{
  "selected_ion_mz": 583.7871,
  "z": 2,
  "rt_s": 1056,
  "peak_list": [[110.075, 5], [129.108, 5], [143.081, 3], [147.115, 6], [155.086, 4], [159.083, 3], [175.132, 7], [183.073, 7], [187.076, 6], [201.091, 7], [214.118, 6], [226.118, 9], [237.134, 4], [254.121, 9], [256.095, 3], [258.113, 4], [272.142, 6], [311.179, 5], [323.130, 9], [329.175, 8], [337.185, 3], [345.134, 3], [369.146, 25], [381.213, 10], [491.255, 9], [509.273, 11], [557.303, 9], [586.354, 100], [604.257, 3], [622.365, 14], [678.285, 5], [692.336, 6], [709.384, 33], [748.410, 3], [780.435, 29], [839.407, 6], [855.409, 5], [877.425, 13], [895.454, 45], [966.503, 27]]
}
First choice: EAADASLQAYK, secure
Theoretical neutral mass: 1165.5615 Da
Intensity explained: 50%
Neutral mass: 1165.560 Da
Order not shown by the fragments: E1-A2, A9-Y10
Labelled peaks: 143.081 (internal AA) | 147.115 (y_1) | 183.073 (b_2-H2O) | 201.091 (b_2) | 369.146 (b_4-H2O) | 381.213 (y_3) | 509.273 (y_4) | 622.365 (y_5) | 709.384 (y_6) | 780.435 (y_7) | 839.407 (b_9-H2O) | 877.425 (y_8-H2O) | 895.454 (y_8) | 966.503 (y_9)

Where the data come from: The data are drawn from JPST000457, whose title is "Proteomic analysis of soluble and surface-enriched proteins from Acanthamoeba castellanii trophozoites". The study profiles proteins of Acanthamoeba castellanii trophozoites to find candidates for immunodiagnosis and host infection. Soluble and surface-enriched protein fractions were separated by SDS-PAGE, and excised gel bands were analysed by LC-MS/MS. The sample: organism: Acanthamoeba castellanii; material: trophozoite cells; method: SDS-PAGE gel bands, nanoESI LC-MS/MS. The digestion used trypsin.